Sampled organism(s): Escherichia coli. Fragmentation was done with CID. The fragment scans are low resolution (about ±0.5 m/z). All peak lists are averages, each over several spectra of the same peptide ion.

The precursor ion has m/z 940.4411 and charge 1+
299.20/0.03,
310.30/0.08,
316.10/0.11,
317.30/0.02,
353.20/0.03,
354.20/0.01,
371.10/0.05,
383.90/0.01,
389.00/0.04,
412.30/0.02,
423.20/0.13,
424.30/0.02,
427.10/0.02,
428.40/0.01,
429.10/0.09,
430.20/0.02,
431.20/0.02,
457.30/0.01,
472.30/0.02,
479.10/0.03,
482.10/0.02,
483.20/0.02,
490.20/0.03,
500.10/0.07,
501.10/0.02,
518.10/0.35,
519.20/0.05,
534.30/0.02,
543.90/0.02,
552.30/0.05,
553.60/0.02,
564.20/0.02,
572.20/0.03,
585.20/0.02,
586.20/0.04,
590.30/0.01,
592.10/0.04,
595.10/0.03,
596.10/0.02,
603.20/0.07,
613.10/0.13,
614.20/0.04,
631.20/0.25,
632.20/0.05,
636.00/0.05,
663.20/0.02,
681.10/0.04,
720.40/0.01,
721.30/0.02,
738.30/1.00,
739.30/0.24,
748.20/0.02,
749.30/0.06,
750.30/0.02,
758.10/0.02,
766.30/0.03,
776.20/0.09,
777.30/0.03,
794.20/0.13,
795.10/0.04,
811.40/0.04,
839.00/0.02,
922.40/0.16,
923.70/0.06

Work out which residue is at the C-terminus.
Lysine, i.e. K.

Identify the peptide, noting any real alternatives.
1. SDWEIYK (firm)

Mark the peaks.
423.20 -> y3, 738.30 -> y5, 518.10 -> b4, 631.20 -> b5, 794.20 -> b6, 500.10 -> b4-H2O, 613.10 -> b5-H2O, 776.20 -> b6-H2O, 922.40 -> prec-H2O, 424.30 -> y3 13C, 501.10 -> b4-H2O 13C, 519.20 -> b4 13C, 614.20 -> b5-H2O 13C, 632.20 -> b5 13C, 739.30 -> y5 13C, 777.30 -> b6-H2O 13C, 795.10 -> b6 13C

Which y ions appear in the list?
y3 and y5.